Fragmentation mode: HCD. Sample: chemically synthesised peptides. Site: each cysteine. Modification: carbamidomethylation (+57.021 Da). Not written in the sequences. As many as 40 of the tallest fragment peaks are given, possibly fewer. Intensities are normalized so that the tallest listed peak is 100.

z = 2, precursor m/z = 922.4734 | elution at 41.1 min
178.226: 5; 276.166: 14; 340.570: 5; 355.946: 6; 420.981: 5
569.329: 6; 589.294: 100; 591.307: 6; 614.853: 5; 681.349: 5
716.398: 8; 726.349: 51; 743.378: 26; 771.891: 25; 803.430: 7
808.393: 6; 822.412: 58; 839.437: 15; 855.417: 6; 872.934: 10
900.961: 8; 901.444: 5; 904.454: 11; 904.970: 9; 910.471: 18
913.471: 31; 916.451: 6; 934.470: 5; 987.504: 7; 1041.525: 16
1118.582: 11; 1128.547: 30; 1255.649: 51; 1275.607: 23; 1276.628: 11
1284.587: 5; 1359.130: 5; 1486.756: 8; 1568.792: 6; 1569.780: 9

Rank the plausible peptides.
VTTGPIFSMALHPSETR (0.99)

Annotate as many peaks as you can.
276.166 y2+; 569.329 b6+; 589.294 y5+; 716.398 b7+; 726.349 y6+; 743.378 y13++; 771.891 y14++; 803.430 b8+; 822.412 y15++; 839.437 y7+; 872.934 y16++; 910.471 y8+; 913.471 prec-H2O++; 916.451 b9-H2O+; 934.470 b9+; 987.504 b10-H2O+; 1118.582 b11+; 1128.547 y10+; 1255.649 b12+; 1275.607 y11+; 1568.792 b15+

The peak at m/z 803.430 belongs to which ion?
The m/z 803.430 peak is b8+, meaning the first 8 residues (VTTGPIFS), charge 1+.

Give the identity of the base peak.
At m/z 589.294 the ion is y5+, which denotes the last 5 residues (PSETR), charge 1+.